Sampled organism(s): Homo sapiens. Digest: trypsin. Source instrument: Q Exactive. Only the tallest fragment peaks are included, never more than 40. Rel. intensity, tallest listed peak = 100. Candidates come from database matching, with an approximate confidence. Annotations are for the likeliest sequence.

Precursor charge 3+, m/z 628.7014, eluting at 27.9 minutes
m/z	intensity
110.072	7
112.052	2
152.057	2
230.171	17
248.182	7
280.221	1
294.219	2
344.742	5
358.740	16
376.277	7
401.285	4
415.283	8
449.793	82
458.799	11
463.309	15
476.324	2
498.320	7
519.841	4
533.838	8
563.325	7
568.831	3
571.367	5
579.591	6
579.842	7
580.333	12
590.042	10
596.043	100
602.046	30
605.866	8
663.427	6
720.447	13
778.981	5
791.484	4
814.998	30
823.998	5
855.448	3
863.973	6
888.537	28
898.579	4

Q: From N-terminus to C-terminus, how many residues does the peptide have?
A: 11 residues.

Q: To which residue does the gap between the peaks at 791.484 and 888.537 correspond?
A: The peaks are 97.053 apart, matching proline (P) with residue mass 97.053.

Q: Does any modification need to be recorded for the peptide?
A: Yes. Mods: a TMT 6/10/11-plex tag on the N-terminus, a TMT 6/10/11-plex tag on K1, phosphorylation on S4 and a TMT 6/10/11-plex tag on K11.

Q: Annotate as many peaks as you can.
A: tag ion 230.171, b(1)^2 294.219, b(2)^2 358.740, y(1) 376.277, b(3)^2 415.283, b(4)-98^2 449.793, y(2) 463.309, b(5)-98^2 498.320, b(6)-98^2 533.838, prec-98^3 596.043, b(8)-98^2 605.866, y(4) 663.427, y(5) 720.447, y(6) 791.484, y(7) 888.537, b(4)-98 898.579

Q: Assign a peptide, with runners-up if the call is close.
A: [+229.1629]-K[+229.1629]ELS[+79.9663]PAGSISK[+229.1629]
Assignment confidence: 99%

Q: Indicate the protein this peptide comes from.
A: Poly(A)-specific ribonuclease PARN (PARN, O95453), residues 616 to 626.

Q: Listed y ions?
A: y1, y2, y4, y5, y6 and y7.